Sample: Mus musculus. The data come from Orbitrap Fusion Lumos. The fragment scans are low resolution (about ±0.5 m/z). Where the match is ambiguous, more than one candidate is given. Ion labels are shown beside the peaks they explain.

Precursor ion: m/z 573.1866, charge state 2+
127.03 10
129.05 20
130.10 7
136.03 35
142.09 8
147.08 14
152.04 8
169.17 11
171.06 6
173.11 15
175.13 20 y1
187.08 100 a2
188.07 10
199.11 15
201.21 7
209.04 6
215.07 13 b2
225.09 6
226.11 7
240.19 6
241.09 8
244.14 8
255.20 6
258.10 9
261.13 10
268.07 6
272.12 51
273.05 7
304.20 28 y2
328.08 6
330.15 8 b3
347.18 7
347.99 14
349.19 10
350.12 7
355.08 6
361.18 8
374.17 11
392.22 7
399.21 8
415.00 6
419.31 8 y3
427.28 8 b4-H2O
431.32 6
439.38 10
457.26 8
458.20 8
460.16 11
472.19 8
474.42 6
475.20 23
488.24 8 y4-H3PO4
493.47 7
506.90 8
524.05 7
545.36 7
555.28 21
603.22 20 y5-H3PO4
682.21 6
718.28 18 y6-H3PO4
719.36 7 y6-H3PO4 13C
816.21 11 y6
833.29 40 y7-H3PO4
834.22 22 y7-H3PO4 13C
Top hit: DVDDDS[+79.9663]DER
How sure: 99%
Precursor error: +2.5 ppm
Bonds covered: 5 of 8
Organism: Mus musculus
Residues whose order the peaks leave open: D1-V2, D4-S6